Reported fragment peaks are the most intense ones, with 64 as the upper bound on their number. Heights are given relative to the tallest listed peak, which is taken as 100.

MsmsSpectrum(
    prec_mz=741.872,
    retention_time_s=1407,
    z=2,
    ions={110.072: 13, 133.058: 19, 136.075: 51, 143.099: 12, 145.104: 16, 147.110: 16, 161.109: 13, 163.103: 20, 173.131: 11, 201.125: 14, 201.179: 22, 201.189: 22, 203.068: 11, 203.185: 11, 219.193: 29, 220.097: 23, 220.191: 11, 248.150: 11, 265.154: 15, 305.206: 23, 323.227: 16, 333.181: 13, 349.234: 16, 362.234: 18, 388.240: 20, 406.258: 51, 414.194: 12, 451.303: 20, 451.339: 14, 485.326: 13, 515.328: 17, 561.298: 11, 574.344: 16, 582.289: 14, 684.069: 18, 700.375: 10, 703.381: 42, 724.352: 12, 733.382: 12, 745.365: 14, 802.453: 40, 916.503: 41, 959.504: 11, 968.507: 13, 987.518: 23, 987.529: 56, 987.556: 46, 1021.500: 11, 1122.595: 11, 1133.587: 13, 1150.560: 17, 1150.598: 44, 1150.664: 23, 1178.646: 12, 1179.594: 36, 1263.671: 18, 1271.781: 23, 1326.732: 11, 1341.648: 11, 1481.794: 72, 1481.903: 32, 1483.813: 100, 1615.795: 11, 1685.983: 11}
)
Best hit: [+304.2054]-TPAEVNAYLSN, 99%
Formula: C58[13C]7H103N16[15N]O22
Calculated mass: 1481.7669 Da
Bonds covered: 9 of 10
Neutral mass: 1481.729 Da
Annotation: 987.529 (b7); 136.075 (Y immonium); 406.258 (b1); 1150.598 (b8); 703.381 (b4); 916.503 (b6); 802.453 (b5); 220.097 (y2); 305.206 (intact tag); 133.058 (y1); 1263.671 (b9); 574.344 (b3); 582.289 (int. PAEVNA); 333.181 (y3); 1133.587 (b8-17); 733.382 (p-17(2+)); 414.194 (int. AEVN); 203.068 (y2-17); 1122.595 (a8)

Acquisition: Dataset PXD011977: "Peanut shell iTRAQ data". This one is from Arachis hypogaea. Sample details: run type: fraction series; material: shell; extract: high-pH reversed-phase peptide fraction; itraq channels: mixed treatment conditions. Peptides were generated by digestion with trypsin. MS used: TripleTOF 5600.